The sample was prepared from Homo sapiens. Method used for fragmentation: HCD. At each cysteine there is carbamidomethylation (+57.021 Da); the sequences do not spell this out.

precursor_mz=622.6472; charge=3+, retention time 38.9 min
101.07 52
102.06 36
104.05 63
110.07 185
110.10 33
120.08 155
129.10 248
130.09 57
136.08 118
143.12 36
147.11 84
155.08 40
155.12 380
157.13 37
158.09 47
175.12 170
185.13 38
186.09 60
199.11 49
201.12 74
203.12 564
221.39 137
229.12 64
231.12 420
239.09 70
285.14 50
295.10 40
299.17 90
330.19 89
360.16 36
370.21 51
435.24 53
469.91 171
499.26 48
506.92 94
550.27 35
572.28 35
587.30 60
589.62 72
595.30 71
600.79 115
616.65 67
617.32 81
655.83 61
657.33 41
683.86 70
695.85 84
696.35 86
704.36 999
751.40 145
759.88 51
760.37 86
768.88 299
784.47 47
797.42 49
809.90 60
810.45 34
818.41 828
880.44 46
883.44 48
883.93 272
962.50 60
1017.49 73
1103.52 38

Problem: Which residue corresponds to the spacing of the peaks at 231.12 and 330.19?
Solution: The residue matching the gap of 99.07 is valine (V), residue mass 99.07.

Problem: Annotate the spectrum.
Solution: y1+ +R (175.12), y4+ +FIC (595.30), y6+ +GV (751.40), y7+ +E (880.44), y8+ +H (1017.49), y9++ +R (587.30), y10++ +H (655.83), y11++ +P (704.36), y12++ +E (768.88), y13++ +V (818.41), y14++ +M (883.93), y14+++ (589.62), b2+ +VM (231.12), b3+ +V (330.19), y1-NH3+ (158.09), y11-NH3++ (695.85), y12-H2O++ (759.88), y12-NH3++ (760.37), y13-NH3++ (809.90), a2+ (203.12), internal-VE-CO (201.12), internal-VE (229.12), internal-MVE (360.16), internal-PHRHE (657.33), immonium E (102.06), immonium M (104.05), immonium H (110.07), immonium F (120.08), y11-NH3++ isotope (696.35)

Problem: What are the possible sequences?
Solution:
  VMVEPHRHEGVFICR (secure)